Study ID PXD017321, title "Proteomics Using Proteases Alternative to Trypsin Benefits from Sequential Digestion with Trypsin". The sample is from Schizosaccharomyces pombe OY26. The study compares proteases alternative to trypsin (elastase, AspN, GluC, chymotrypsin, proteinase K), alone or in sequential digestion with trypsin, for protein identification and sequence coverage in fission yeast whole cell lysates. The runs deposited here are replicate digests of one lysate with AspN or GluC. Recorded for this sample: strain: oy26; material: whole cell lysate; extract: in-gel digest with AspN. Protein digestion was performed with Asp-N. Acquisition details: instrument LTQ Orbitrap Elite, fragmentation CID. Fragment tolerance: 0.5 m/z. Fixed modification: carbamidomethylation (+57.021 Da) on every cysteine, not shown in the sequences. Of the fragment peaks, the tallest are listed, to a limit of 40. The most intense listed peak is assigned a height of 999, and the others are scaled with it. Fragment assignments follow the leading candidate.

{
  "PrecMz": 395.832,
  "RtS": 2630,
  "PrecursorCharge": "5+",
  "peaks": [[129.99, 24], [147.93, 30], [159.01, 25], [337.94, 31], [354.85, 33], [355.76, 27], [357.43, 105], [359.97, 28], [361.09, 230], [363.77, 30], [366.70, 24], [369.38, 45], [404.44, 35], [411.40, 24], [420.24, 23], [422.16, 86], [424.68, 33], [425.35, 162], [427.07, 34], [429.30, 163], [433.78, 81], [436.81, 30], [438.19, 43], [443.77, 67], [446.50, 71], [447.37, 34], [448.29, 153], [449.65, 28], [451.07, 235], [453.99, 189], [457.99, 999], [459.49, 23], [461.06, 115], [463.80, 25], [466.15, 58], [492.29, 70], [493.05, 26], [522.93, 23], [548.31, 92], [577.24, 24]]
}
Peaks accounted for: 147.93 is y1
Putative IDs:
- DAAREKALKVGAKKVYVE (fairly high)
Intensity explained: 1%
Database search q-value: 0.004
Neutral mass: 1974.124 Da